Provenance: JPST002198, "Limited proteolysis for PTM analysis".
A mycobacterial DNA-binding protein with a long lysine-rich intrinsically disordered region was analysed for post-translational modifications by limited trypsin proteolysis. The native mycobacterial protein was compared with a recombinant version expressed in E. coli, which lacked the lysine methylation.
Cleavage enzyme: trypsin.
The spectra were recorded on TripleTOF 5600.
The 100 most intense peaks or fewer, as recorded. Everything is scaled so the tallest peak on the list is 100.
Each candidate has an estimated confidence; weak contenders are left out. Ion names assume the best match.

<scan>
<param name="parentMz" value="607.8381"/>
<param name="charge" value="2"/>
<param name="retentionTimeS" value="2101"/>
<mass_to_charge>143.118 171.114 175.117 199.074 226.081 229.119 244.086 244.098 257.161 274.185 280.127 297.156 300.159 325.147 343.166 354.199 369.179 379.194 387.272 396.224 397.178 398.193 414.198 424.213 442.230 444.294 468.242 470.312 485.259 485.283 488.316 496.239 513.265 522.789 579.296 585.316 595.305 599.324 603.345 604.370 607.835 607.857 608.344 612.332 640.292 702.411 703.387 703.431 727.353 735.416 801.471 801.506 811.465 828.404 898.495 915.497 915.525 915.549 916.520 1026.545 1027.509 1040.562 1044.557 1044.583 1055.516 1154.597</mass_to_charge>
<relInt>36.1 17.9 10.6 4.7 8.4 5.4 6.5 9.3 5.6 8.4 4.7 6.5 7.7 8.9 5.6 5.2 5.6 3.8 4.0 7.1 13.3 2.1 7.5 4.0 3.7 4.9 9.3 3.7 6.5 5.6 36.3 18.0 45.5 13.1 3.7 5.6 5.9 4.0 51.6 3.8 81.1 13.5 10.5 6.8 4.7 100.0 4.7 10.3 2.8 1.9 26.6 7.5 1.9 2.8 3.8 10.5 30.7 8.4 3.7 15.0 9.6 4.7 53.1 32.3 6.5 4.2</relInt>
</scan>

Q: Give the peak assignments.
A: y(1) 175.117 | y(2) 274.185 | y(3) 387.272 | y(4) 488.316 | y(5) 603.345 | y(6) 702.411 | y(7) 801.471 | y(8) 915.525 | y(9) 1044.557 | y(9)^2+ 522.789 | b(2) 171.114 | b(3) 300.159 | b(4) 414.198 | b(5) 513.265 | b(6) 612.332 | b(7) 727.353 | b(8) 828.404 | b(10) 1040.562 | y(2)-NH3 257.161 | y(4)-H2O 470.312 | y(8)-NH3 898.495 | y(9)-H2O 1026.545 | b(4)-NH3 397.178 | b(5)-NH3 496.239 | b(6)-NH3 595.305 | a(2) 143.118 | prec-NH3^2+ 599.324 | prec^2+ 607.835 | int VE 229.119 | int VENV 442.230 | y(8) iso1 916.520

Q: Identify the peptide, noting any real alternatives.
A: AVENVVDTIVR 99%

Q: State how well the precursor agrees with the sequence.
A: The calculated m/z equals 607.8406; accordingly, the error equals -4.1 ppm.